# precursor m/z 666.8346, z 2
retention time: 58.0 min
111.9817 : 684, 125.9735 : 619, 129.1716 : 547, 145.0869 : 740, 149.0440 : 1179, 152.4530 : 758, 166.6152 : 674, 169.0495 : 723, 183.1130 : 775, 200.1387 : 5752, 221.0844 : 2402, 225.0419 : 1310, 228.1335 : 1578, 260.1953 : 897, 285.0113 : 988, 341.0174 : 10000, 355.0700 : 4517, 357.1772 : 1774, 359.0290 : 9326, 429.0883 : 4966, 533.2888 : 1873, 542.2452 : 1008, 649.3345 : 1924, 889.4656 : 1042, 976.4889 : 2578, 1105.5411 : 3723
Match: NLESENIGTDIK (90%)
Calculated mass: 1331.6569 Da; Precursor mass error: -1.7 ppm; Share of listed intensity explained: 31%; Bonds covered: 5 of 11; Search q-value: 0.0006; Order not shown by the fragments: N1-L2, E5-I7, G8-D10, I11-K12
Annotated peaks: 200.1387 is a_2, 228.1335 is b_2, 260.1953 is y_2, 357.1772 is b_3, 533.2888 is y_5, 889.4656 is y_8, 976.4889 is y_9, 1105.5411 is y_10

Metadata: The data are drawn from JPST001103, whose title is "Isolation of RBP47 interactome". organism=Arabidopsis thaliana. Experimental condition: material: leaf; extract: anti-GFP immunoprecipitate, on-bead tryptic digest. The peptides result from digestion with trypsin. The instrument in this experiment was LTQ Orbitrap.